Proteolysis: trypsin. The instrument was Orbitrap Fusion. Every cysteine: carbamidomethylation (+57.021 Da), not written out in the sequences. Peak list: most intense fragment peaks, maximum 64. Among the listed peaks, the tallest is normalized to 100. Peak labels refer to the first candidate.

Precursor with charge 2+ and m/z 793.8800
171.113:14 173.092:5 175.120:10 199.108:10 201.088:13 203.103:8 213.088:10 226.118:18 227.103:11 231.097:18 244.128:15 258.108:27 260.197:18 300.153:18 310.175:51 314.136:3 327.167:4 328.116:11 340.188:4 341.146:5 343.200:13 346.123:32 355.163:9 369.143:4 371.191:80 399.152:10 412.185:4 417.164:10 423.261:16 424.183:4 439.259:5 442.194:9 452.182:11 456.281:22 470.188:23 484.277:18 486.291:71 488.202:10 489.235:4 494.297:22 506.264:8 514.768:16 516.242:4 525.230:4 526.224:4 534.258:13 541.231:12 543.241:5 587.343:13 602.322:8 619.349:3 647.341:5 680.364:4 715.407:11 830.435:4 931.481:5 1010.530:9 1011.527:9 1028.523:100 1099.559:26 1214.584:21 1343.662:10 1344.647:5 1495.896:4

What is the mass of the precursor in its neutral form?
Applying (m/z − 1.00728) × 2 yields 1585.745 Da.

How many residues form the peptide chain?
15 amino acid residues.

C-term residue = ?
The residue is lysine (K).

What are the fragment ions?
y2 +IK 260.197
y4 +PE 486.291
y5 +T 587.343
y6 +Q 715.407
y7 +D 830.435
y8 +T 931.481
y9 +P 1028.523
y9++ 514.768
y10 +A 1099.559
y11 +D 1214.584
b3 +AAT 244.128
b5 +ED 488.202
y9-H2O 1010.530
b3-H2O 226.118
b4-H2O 355.163
b5-H2O 470.188
b6-H2O 541.231
int. PTD 314.136
int. QTP 327.167
int. TED-H2O 328.116
int. PEI 340.188
int. TED 346.123
int. ATED 417.164
int. PTDQ 442.194
int. PTDQT 543.241
y9-H2O iso1 1011.527

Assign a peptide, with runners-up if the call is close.
AATEDAPTDQTPEIK (99%)

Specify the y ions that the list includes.
y2, y4, y5, y6, y7, y8, y9, y10 and y11.

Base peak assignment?
It is y9 at m/z 1028.523: the last 9 residues (PTDQTPEIK), charge 1+.